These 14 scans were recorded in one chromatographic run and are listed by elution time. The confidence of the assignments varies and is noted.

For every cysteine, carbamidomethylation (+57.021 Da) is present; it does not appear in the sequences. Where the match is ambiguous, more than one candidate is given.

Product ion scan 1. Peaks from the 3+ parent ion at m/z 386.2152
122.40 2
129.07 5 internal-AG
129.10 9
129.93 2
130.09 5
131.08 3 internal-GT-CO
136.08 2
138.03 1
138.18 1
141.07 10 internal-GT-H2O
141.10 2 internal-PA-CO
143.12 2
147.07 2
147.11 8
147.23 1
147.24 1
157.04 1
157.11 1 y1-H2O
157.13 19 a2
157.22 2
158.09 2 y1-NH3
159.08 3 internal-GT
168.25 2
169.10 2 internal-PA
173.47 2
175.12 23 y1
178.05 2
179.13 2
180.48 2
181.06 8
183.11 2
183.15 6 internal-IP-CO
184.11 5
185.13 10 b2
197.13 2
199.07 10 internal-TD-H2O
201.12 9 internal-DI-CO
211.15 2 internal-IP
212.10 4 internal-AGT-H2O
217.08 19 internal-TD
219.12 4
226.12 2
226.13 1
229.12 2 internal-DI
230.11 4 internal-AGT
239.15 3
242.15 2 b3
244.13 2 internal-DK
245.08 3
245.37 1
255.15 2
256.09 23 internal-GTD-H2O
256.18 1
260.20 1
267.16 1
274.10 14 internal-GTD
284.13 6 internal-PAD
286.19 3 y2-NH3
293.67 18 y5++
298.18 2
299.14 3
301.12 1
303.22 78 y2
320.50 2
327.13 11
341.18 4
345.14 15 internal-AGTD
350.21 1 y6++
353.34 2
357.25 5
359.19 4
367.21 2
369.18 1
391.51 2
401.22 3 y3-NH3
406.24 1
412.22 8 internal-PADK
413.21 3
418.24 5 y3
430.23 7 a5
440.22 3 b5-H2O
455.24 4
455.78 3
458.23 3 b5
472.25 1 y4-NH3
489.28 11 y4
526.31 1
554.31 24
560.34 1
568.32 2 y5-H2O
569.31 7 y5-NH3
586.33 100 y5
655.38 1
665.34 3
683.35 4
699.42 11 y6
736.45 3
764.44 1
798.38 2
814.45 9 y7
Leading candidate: IAGTDIPADKR
Estimated confidence: 99%
Share of listed intensity explained: 73%
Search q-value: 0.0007
Observed mass: 1155.624 Da
Order taken from the database: I1-A2

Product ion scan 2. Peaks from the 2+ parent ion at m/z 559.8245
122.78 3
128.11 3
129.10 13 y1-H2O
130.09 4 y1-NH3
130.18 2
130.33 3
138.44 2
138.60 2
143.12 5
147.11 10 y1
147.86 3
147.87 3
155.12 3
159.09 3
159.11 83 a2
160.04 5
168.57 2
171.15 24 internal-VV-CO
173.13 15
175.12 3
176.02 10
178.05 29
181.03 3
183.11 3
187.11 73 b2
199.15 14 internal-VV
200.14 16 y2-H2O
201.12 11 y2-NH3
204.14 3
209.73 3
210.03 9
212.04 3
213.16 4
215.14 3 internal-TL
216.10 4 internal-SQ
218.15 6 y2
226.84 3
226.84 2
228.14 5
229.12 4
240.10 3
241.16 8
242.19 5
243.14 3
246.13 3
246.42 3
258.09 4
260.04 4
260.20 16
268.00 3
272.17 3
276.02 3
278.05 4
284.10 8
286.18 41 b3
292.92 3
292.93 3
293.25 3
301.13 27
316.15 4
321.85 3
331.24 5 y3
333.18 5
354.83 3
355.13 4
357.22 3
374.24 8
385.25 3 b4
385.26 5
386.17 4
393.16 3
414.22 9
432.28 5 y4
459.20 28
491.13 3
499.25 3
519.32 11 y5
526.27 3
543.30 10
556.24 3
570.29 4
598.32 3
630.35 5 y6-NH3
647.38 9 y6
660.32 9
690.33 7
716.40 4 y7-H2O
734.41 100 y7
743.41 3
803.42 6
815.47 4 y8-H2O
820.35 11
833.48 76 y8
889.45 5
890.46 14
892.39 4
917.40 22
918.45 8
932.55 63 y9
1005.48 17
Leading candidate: SVVVSQSTLAK
Estimated confidence: 99%
Share of listed intensity explained: 56%
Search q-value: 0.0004
Observed mass: 1117.634 Da
Order taken from the database: S1-V2

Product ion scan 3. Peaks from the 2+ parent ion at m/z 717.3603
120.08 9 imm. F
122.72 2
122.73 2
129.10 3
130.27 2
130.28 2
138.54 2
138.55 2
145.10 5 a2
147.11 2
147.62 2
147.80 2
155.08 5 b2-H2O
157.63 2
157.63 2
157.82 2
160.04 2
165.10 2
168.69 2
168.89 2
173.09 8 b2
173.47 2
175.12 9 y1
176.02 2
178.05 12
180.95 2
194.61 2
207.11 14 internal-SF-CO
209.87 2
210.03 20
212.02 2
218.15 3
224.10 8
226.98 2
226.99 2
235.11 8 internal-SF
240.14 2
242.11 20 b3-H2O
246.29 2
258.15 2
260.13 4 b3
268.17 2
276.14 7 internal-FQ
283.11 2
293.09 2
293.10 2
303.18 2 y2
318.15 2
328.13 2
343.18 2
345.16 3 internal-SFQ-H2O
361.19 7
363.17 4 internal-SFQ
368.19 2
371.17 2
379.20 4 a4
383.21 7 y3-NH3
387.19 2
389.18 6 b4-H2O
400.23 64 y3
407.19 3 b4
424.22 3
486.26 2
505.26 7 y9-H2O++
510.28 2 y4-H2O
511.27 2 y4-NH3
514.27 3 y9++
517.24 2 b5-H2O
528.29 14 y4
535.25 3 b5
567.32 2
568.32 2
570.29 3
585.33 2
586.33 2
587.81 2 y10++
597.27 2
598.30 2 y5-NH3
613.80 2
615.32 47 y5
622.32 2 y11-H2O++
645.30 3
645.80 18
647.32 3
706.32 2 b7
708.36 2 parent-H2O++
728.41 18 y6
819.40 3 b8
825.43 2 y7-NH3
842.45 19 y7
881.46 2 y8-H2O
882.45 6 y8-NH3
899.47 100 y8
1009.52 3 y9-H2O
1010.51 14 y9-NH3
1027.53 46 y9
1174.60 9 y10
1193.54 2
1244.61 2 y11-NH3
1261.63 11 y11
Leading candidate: ATSFQGNLSQPQR
Estimated confidence: 99%
Share of listed intensity explained: 75%
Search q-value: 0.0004
Observed mass: 1432.706 Da
Order taken from the database: A1-T2

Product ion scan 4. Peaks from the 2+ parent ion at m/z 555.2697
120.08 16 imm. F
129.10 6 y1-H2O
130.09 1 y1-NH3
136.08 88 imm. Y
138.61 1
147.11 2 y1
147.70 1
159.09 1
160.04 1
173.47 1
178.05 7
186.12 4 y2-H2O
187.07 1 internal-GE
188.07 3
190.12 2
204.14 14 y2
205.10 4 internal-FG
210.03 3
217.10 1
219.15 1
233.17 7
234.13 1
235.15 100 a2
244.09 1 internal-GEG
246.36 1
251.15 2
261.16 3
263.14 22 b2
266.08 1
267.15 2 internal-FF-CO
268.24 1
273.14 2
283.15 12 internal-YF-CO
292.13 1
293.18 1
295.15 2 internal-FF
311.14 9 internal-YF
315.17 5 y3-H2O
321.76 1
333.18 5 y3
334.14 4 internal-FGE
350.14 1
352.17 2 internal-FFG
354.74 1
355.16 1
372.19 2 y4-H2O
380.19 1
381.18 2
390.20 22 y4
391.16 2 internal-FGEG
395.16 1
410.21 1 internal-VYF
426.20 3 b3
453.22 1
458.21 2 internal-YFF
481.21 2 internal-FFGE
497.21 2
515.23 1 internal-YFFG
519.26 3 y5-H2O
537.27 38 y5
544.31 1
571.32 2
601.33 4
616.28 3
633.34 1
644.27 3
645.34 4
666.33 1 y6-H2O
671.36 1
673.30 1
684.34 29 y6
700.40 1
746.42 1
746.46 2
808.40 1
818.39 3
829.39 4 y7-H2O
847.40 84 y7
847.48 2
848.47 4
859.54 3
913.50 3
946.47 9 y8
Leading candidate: YVYFFGEGK
Estimated confidence: 99%
Share of listed intensity explained: 84%
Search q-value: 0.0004
Observed mass: 1108.525 Da
Order taken from the database: none

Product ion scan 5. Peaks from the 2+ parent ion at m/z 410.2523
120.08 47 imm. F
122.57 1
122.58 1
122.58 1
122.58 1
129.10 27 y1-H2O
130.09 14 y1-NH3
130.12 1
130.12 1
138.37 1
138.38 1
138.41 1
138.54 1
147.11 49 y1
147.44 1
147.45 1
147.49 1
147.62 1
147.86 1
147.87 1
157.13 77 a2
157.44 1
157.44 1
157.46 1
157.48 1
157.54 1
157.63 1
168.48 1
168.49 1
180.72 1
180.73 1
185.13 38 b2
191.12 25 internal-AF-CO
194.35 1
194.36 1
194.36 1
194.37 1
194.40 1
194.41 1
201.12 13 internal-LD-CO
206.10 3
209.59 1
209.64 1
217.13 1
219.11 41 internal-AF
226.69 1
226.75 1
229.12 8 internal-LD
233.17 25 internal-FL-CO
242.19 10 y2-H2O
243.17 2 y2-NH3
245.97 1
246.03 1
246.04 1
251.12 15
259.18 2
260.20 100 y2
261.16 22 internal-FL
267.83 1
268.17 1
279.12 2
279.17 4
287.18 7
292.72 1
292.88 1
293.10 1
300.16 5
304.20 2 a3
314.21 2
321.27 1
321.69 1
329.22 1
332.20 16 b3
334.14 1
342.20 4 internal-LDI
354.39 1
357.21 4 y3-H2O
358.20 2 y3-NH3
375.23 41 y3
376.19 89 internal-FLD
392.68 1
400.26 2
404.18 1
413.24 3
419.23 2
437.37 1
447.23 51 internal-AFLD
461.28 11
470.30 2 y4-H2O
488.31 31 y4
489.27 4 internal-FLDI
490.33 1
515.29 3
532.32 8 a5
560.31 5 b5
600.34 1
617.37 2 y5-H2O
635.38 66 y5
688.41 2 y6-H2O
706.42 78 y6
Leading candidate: IAFLDIK
Estimated confidence: 99%
Share of listed intensity explained: 88%
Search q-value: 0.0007
Observed mass: 818.490 Da
Order taken from the database: none

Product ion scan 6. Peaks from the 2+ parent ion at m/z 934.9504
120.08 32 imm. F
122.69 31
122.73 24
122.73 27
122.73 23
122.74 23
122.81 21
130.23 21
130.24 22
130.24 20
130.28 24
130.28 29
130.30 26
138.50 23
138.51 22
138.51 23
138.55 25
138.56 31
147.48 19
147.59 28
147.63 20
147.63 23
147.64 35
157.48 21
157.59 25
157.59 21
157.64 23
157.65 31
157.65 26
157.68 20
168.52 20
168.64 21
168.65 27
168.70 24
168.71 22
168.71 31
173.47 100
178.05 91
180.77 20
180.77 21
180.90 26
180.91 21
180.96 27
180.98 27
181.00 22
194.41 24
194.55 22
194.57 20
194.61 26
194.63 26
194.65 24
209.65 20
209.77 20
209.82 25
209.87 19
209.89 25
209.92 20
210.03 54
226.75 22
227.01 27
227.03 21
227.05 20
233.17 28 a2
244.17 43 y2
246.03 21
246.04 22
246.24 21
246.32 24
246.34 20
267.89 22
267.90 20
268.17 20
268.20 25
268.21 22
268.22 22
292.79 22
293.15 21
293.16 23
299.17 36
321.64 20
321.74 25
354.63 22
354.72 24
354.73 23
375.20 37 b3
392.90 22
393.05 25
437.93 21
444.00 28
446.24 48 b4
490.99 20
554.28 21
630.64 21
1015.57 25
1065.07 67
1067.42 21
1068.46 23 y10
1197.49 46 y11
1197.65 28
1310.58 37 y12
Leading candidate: FINALIESTEGYDGDPK
Estimated confidence: 90%
Share of listed intensity explained: 11%
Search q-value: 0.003
Observed mass: 1867.886 Da
Order taken from the database: F1-N3, S8-D15, P16-K17

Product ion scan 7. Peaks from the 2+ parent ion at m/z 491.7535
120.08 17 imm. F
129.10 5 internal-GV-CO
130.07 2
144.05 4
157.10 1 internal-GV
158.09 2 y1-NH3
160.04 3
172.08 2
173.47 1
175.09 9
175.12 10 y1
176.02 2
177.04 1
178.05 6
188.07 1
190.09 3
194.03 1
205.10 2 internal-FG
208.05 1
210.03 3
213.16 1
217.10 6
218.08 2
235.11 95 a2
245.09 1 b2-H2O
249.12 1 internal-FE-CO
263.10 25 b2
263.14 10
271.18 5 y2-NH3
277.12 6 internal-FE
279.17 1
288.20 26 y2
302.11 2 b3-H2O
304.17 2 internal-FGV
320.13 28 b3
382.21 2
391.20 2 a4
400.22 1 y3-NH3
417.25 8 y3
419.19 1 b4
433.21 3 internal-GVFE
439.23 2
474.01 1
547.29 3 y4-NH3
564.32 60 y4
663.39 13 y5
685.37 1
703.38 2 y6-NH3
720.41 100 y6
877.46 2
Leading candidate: DFGVFEIR
Estimated confidence: 99%
Share of listed intensity explained: 86%
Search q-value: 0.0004
Observed mass: 981.492 Da
Order taken from the database: D1-F2

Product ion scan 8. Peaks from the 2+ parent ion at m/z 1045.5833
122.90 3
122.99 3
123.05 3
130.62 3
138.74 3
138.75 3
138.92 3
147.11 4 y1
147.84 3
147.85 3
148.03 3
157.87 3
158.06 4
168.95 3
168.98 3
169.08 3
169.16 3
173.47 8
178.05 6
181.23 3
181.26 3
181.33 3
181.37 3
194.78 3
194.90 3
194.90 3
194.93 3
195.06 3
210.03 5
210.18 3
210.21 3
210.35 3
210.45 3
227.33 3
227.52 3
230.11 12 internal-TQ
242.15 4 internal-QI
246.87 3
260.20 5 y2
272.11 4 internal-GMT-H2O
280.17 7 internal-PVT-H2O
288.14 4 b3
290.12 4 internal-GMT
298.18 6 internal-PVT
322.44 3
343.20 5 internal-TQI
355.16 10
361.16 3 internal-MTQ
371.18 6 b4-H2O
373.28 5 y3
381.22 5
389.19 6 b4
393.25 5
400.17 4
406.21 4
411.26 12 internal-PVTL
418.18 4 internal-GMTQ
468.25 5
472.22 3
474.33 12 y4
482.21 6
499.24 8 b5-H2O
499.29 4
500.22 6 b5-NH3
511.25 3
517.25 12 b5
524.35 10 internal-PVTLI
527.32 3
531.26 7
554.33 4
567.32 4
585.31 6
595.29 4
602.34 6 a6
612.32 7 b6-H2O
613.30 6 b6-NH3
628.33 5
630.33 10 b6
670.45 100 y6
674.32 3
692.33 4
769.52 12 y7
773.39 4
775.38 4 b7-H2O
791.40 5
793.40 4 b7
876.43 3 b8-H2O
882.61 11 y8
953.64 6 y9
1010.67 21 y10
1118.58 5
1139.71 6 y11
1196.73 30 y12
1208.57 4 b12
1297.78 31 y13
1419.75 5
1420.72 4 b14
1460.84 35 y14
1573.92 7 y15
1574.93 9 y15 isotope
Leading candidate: VGMTQIYTGEGALVPVTLIK
Estimated confidence: 99%
Share of listed intensity explained: 67%
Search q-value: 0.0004
Observed mass: 2089.152 Da
Order taken from the database: V1-M3, P15-V16

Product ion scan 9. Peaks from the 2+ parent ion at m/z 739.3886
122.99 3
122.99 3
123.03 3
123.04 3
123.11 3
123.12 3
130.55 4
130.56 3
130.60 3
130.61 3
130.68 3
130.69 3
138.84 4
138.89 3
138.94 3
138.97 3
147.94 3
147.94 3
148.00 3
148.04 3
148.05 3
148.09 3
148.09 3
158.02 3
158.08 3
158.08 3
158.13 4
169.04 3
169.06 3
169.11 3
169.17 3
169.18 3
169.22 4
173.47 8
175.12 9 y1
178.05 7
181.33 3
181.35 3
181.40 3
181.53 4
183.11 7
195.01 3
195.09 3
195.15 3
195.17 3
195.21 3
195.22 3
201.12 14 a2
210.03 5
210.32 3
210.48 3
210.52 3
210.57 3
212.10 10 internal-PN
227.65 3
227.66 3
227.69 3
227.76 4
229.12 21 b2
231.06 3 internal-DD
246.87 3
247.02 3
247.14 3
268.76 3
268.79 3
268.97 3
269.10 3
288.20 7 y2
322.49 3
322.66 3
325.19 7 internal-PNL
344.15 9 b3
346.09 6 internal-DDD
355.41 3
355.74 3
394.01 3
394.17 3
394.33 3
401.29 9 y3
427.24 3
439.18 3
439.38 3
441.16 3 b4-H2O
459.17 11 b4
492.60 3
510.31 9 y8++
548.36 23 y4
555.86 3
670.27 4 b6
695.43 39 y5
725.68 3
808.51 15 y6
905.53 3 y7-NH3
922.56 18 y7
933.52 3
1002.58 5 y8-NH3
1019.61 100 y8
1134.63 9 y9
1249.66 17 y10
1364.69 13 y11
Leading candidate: LDDDPNLFFLLR
Estimated confidence: 99%
Share of listed intensity explained: 59%
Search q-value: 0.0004
Observed mass: 1476.763 Da
Order taken from the database: none

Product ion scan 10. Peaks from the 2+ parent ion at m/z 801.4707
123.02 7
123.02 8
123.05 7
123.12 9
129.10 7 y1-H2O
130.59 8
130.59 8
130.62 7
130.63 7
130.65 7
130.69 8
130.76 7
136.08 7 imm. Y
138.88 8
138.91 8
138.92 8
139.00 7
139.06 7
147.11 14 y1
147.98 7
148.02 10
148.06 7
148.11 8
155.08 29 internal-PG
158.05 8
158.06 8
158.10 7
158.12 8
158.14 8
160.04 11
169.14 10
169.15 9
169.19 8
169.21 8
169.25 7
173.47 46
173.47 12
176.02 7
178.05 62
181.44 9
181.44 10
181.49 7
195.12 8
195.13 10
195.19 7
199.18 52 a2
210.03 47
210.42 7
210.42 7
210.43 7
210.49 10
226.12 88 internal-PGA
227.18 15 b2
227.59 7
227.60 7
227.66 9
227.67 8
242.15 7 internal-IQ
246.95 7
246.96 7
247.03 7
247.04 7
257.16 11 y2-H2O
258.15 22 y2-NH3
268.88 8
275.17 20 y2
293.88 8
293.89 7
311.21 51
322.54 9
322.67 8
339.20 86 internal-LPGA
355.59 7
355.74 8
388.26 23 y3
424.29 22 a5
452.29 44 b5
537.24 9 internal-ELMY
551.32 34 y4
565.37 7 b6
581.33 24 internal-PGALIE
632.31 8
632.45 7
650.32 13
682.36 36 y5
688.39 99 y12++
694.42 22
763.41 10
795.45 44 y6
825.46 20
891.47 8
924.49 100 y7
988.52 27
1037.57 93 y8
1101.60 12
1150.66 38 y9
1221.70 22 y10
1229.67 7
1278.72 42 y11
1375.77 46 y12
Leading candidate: LLPGALIELMYIQK
Estimated confidence: 99%
Share of listed intensity explained: 57%
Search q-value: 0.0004
Observed mass: 1600.927 Da
Order taken from the database: none

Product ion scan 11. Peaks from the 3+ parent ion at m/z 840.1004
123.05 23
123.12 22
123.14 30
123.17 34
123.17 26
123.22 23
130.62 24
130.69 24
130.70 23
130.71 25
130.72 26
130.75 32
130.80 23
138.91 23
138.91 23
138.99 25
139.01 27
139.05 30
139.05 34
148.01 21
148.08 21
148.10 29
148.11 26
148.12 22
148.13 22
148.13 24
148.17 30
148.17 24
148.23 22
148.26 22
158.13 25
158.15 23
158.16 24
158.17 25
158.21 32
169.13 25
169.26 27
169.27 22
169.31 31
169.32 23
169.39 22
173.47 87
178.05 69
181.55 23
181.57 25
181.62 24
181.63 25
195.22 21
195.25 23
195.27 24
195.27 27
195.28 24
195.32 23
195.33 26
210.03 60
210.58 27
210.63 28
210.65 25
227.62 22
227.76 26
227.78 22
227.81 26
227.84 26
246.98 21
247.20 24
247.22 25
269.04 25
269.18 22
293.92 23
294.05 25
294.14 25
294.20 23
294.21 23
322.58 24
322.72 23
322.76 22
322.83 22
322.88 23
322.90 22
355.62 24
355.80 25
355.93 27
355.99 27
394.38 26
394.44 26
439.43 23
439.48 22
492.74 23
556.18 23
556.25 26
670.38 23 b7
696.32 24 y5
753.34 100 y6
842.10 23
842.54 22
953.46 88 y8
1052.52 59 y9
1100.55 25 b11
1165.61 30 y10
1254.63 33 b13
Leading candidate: ATGIDVIVDDTPGVIVLSGFDCVR
Estimated confidence: 90%
Share of listed intensity explained: 14%
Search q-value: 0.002
Observed mass: 2517.279 Da
Order taken from the database: A1-I7, V8-T11, P12-G13, L17-S18, F20-R24

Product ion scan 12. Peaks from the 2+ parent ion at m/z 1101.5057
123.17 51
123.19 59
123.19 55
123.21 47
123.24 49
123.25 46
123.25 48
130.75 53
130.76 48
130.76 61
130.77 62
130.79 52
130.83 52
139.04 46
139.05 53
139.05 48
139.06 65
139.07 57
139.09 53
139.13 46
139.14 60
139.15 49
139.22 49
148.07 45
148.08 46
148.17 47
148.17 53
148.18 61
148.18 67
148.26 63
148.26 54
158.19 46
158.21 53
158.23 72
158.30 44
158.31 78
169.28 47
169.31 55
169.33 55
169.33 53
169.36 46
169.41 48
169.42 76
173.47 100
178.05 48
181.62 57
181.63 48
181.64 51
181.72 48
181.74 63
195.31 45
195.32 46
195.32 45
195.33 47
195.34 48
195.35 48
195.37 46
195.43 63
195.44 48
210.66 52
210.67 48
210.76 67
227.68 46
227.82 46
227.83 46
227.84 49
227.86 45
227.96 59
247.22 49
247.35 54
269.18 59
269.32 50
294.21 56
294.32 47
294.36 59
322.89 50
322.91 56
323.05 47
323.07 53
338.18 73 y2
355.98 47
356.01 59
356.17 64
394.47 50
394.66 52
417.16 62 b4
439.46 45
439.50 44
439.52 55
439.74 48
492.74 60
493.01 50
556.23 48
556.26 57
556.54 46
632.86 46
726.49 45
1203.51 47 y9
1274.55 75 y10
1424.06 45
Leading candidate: VSDDVIAEVAQCLSDFDYR
Estimated confidence: 60%
Observed mass: 2200.997 Da

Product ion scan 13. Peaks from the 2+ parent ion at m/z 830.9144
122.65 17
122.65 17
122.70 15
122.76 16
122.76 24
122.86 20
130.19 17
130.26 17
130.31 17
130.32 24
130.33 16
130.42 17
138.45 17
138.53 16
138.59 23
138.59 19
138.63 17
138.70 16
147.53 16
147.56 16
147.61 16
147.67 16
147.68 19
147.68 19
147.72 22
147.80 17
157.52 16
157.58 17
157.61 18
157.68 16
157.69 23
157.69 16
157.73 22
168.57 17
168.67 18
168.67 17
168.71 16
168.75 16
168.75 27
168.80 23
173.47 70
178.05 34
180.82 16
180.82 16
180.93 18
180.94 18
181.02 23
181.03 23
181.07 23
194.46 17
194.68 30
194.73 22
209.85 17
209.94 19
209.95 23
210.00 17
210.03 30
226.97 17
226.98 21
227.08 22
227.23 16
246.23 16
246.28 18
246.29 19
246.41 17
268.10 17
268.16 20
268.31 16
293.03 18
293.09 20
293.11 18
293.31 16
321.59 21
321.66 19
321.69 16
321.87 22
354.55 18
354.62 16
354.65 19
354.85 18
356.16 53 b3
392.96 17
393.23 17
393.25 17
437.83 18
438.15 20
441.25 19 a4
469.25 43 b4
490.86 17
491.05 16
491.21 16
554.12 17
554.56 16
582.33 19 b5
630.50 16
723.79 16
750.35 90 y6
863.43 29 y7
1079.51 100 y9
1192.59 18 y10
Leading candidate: (pyro)-QFPLISEIPFDSER
Estimated confidence: 90%
Share of listed intensity explained: 17%
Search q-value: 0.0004
Observed mass: 1659.814 Da
Order taken from the database: Q1-P3, S6-E7, P9-R14

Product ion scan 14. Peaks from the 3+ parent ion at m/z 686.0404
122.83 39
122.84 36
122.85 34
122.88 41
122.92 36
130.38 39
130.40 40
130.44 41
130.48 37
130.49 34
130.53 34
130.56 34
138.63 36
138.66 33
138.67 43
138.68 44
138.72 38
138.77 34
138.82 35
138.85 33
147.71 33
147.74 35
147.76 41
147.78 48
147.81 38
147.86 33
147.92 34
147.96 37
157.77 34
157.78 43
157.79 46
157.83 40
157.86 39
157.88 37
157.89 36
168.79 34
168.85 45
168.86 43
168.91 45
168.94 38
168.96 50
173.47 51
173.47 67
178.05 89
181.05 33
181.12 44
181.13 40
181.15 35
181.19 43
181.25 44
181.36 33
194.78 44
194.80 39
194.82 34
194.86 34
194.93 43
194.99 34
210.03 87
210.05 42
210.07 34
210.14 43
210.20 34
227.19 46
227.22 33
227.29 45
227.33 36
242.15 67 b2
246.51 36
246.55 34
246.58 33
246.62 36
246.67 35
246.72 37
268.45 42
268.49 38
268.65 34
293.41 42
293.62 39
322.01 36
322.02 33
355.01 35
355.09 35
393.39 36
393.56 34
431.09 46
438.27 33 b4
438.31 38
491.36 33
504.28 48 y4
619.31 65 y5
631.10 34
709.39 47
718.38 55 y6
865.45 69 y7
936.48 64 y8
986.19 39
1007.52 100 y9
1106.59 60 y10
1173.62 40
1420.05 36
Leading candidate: LQPVAVENVVAAFVDSIER
Estimated confidence: 90%
Share of listed intensity explained: 13%
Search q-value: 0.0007
Observed mass: 2055.099 Da
Order taken from the database: L1-Q2, P3-V4, A5-V9, S16-R19

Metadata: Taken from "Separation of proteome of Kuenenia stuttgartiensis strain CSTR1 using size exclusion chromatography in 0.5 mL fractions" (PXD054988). Sampled organism(s): Candidatus Kuenenia stuttgartensis. Experimental condition: run type: fraction series; strain: CSTR1; material: cell extract; extract: size exclusion fraction F4 (0.5 mL); fraction: F4. The digestion used trypsin. Which instrument and fragmentation? Orbitrap Fusion and HCD.